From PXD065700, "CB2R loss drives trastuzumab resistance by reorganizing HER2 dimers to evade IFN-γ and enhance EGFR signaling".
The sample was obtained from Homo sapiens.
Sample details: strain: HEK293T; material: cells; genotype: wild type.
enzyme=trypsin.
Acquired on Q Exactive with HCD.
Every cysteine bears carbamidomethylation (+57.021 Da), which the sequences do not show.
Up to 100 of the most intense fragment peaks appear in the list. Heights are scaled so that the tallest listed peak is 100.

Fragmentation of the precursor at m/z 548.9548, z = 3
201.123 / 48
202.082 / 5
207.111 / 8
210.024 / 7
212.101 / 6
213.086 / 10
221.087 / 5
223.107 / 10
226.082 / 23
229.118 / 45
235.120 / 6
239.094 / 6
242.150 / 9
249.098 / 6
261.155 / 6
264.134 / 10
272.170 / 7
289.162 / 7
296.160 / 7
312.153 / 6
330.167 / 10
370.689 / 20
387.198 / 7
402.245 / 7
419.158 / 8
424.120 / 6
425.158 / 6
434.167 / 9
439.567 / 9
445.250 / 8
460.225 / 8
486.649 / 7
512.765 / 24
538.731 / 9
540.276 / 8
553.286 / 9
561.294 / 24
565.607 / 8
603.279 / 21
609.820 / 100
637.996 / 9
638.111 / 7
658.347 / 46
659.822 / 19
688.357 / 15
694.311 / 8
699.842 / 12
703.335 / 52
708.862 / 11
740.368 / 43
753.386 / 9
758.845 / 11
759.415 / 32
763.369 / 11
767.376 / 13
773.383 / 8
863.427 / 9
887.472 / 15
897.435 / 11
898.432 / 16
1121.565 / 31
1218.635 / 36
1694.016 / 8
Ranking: {"VETPPPHQAGTQLNR": "secure"}
Chemical formula: C70H113N23O23; Precursor error: +2.8 ppm; Cleavages seen: 10 of 14; Source protein: Trinucleotide repeat-containing gene 6C protein (TNRC6C, Q9HCJ0); Residues: 985-999; Neutral mass: 1643.843 Da; Order not shown by the fragments: A9-Q12, N14-R15
Matched peaks:
609.820 → y11++
201.123 → a2
658.347 → y12++
229.118 → b2
740.368 → b7-H2O
1218.635 → y11
759.415 → y7
1121.565 → y10
561.294 → y10++
512.765 → y9++
370.689 → b7-H2O++
887.472 → y8
708.862 → y13++
330.167 → b3
242.150 → internal-QL
773.383 → y14++
296.160 → internal-TPP
402.245 → y3
289.162 → y2
235.120 → internal-PH
312.153 → b3-H2O